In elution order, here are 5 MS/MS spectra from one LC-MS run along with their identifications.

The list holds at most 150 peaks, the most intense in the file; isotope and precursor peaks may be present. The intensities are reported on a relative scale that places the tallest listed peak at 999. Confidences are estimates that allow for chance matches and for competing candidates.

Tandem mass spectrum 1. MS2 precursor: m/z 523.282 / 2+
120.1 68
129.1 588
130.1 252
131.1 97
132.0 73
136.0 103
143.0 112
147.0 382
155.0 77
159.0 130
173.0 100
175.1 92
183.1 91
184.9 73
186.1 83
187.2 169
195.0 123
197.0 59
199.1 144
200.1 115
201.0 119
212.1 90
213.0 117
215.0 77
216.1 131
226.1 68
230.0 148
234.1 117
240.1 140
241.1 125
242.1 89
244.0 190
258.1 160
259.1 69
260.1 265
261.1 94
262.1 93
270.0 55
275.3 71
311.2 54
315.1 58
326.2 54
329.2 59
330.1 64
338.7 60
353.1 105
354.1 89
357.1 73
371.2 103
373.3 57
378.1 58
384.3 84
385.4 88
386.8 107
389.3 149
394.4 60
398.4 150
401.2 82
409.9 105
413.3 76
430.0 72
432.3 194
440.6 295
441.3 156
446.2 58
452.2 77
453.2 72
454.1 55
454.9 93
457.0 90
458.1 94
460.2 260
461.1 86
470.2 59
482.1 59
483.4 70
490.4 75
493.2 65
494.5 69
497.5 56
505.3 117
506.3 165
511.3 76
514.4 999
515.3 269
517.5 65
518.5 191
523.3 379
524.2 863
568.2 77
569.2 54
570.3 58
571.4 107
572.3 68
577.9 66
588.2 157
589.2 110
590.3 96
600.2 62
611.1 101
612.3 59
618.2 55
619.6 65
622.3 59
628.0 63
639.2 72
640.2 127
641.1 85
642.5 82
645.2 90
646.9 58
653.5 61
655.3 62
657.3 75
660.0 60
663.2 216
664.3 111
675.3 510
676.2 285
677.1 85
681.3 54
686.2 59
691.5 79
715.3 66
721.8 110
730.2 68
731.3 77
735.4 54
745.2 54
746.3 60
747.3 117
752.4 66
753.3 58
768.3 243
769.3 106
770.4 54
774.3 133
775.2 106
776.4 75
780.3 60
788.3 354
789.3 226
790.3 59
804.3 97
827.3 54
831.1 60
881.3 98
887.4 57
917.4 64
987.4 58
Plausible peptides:
1. QELSQAELK [almost certain]
Mods: none; Protein match: Uncharacterized protein (A0A913WWE5); Location: 329-337
Fragment matches: 129.1 [y(1)-H2O]; 147.0 [y(1)]; 230.0 [a(2)]; 240.1 [b(2)-H2O]; 258.1 [b(2)]; 260.1 [y(2)]; 353.1 [b(3)-H2O]; 371.2 [b(3) or y(3)-H2O]; 458.1 [b(4)]; 460.2 [y(4)]; 461.1 [y(4) 13C]; 514.4 [prec-H2O 2+]; 568.2 [b(5)-H2O]; 570.3 [y(5)-H2O]; 588.2 [y(5)]; 639.2 [b(6)-H2O]; 640.2 [b(6)-NH3]; 675.3 [y(6)]; 676.2 [y(6) 13C]; 768.3 [b(7)-H2O]; 769.3 [b(7)-H2O 13C]; 788.3 [y(7)]; 789.3 [y(7) 13C]; 917.4 [y(8)]

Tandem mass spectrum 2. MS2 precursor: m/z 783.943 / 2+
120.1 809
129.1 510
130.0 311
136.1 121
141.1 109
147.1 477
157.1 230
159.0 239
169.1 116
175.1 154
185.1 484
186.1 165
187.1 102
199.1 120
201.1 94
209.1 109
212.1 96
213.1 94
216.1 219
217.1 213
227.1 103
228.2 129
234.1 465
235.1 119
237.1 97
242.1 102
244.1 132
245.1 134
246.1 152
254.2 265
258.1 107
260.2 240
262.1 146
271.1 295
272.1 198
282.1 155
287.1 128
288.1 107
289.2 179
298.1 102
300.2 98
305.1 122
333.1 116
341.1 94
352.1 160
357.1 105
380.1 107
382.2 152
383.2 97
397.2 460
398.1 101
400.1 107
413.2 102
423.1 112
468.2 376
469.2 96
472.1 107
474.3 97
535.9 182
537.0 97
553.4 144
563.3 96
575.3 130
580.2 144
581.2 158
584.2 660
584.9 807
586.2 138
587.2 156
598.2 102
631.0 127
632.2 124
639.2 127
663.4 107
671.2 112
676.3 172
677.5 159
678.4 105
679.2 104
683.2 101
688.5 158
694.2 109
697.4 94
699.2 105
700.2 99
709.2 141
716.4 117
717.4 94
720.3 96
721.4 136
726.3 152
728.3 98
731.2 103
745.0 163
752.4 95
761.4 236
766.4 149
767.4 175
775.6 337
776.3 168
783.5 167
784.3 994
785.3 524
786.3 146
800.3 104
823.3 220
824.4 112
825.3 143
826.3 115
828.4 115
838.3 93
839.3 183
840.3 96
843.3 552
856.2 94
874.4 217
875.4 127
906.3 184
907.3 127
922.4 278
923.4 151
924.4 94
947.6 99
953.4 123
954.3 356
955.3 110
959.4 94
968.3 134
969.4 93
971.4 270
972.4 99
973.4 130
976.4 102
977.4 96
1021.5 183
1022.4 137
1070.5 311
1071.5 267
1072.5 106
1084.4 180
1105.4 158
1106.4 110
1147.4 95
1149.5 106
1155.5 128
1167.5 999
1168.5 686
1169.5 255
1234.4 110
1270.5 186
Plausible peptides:
1. LASQPPVGTELEVVK [almost certain]
Mods: none; Protein match: Dystonin-like (A0A913WYD5); Location: 7994-8008
Fragment matches: 129.1 [y(1)-H2O]; 147.1 [y(1)]; 157.1 [a(2)]; 185.1 [b(2)]; 228.2 [y(2)-H2O]; 244.1 [a(3)]; 246.1 [y(2)]; 254.2 [b(3)-H2O]; 382.2 [b(4)-H2O]; 400.1 [b(4)]; 474.3 [y(4)]; 584.2 [y(11) 2+]; 587.2 [y(5)]; 716.4 [y(6)]; 874.4 [y(8)]; 875.4 [y(8) 13C]; 973.4 [y(9)]; 1070.5 [y(10)]; 1071.5 [y(10) 13C]; 1167.5 [y(11)]; 1168.5 [y(11) 13C]

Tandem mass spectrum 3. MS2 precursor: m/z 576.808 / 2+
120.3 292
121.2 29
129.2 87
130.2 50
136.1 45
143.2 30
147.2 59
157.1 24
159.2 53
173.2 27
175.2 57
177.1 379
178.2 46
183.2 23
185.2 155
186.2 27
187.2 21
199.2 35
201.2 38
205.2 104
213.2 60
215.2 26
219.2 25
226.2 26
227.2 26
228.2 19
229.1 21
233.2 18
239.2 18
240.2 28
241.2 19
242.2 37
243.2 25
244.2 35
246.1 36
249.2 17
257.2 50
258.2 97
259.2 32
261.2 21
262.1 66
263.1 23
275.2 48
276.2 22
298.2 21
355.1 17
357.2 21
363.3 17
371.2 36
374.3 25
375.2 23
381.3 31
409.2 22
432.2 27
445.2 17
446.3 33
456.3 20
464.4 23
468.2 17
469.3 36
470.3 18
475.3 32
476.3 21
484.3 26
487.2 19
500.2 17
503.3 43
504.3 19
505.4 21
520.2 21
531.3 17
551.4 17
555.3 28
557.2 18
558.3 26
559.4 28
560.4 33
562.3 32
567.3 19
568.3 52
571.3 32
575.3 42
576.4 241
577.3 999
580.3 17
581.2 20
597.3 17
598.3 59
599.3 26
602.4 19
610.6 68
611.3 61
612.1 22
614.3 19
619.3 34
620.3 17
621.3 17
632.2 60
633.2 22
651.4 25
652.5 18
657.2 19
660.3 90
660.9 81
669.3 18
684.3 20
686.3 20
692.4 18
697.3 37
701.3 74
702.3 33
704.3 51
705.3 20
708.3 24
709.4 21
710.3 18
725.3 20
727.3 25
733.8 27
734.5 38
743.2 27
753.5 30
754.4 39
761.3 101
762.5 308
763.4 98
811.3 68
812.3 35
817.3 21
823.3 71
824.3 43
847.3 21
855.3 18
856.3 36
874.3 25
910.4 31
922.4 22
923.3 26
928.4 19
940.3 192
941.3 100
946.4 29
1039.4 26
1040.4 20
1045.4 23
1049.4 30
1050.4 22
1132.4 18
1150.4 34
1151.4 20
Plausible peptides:
1. LVENVEFFR [highly likely]
Mods: none; Protein match: Calx-beta domain-containing protein (A0A913YH13); Location: 618-626
Fragment matches: 120.3 [immonium F]; 175.2 [y(1)]; 185.2 [a(2)]; 213.2 [b(2)]; 456.3 [b(4)]; 469.3 [y(3)]; 555.3 [b(5)]; 580.3 [y(4)-H2O]; 581.2 [y(4)-NH3]; 598.3 [y(4)]; 599.3 [y(4) 13C]; 684.3 [b(6)]; 697.3 [y(5)]; 811.3 [y(6)]; 812.3 [y(6) 13C]; 922.4 [y(7)-H2O]; 940.3 [y(7)]; 941.3 [y(7) 13C]; 1039.4 [y(8)]; 1040.4 [y(8) 13C]

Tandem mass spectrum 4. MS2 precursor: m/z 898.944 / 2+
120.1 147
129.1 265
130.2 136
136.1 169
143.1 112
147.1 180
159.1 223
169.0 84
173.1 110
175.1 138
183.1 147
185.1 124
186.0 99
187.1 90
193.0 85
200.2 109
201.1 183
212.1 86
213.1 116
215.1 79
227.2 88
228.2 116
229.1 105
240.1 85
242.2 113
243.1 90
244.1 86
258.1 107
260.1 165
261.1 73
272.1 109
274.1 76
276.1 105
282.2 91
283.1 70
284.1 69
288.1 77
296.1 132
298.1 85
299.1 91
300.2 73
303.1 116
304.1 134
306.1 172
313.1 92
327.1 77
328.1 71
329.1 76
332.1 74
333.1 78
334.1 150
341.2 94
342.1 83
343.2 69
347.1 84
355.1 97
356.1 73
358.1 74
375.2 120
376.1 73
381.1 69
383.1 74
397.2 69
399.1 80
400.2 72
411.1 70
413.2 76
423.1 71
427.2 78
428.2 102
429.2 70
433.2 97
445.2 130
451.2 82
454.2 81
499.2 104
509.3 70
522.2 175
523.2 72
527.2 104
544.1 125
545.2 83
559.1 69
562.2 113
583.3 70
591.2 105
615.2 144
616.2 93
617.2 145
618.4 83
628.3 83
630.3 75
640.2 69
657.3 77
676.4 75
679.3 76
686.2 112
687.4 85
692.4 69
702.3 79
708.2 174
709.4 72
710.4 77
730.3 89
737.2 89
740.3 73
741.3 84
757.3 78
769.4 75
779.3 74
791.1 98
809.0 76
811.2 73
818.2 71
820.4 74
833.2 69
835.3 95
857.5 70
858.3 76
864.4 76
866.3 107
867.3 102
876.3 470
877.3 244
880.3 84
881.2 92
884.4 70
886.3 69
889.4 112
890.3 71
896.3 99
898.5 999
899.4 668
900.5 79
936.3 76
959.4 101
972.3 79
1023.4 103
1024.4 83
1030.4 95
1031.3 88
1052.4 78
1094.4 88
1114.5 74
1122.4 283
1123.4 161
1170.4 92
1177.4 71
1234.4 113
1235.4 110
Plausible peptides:
1. VTLNAGM[Oxidation]AM[Oxidation]PAWFDIK [almost certain]
Mods: oxidation on M7 and oxidation on M9
Fragment matches: 120.1 [immonium F]; 129.1 [y(1)-H2O]; 147.1 [y(1)]; 159.1 [immonium W]; 173.1 [a(2)]; 183.1 [b(2)-H2O]; 201.1 [b(2)]; 242.2 [y(2)-H2O]; 260.1 [y(2)]; 296.1 [b(3)-H2O]; 375.2 [y(3)]; 411.1 [b(4)-NH3]; 428.2 [b(4)]; 499.2 [b(5)]; 522.2 [y(4)]; 523.2 [y(4) 13C]; 686.2 [b(7)-NH3]; 708.2 [y(5)]; 709.4 [y(5) 13C]; 757.3 [b(8)-NH3]; 779.3 [y(6)]; 876.3 [y(7)]; 877.3 [y(7) 13C]; 1023.4 [y(8)]; 1024.4 [y(8) 13C]

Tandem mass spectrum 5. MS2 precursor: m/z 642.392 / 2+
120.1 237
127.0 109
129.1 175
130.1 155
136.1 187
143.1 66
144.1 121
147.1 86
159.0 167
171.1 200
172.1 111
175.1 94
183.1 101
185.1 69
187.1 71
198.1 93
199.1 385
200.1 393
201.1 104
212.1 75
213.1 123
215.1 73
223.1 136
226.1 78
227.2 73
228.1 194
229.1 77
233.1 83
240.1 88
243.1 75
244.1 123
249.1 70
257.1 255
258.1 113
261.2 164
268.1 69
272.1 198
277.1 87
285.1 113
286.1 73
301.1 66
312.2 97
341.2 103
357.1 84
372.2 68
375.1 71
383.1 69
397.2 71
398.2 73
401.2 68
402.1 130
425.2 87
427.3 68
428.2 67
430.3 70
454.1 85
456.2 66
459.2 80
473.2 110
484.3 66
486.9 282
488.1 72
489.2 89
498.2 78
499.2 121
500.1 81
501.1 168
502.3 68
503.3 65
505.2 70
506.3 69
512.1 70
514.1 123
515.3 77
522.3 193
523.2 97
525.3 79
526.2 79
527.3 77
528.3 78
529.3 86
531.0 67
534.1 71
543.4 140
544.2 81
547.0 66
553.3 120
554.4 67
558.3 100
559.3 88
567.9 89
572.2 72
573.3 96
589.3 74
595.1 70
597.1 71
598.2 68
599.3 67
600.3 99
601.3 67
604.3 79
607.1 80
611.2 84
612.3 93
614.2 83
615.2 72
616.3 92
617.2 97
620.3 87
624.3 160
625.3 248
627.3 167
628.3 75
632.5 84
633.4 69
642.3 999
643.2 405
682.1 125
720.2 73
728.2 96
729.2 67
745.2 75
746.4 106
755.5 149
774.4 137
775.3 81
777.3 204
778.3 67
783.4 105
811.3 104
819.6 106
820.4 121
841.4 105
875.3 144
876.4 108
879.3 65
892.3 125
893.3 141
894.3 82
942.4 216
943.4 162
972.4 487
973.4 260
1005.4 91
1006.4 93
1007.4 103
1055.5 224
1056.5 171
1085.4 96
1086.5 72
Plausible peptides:
1. VVLPTFILEPR [highly likely]
Mods: none; Protein match: Oxysterol-binding protein (A0A913YQ19); Location: 426-436
Fragment matches: 120.1 [immonium F]; 171.1 [a(2)]; 175.1 [y(1)]; 199.1 [b(2)]; 272.1 [y(2)]; 312.2 [b(3)]; 401.2 [y(3)]; 486.9 [y(8) 2+]; 514.1 [y(4)]; 627.3 [y(5)]; 628.3 [y(5) 13C]; 774.4 [y(6)]; 775.3 [y(6) 13C]; 875.3 [y(7)]; 972.4 [y(8)]; 973.4 [y(8) 13C]; 1085.4 [y(9)]; 1086.5 [y(9) 13C]

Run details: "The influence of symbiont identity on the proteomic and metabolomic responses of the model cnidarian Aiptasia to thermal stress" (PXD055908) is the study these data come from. The sample material stems from Exaiptasia diaphana. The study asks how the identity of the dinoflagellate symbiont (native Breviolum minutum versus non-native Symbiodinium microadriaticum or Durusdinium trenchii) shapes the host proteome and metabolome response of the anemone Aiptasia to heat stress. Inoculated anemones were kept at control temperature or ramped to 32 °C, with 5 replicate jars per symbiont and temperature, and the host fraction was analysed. Sample conditions: material: host tissue fraction (symbionts removed). Digestion enzyme: trypsin. Instrument: Orbitrap Fusion Lumos (fragmentation by HCD). Low-resolution MS/MS; allow 0.5 m/z on fragment masses.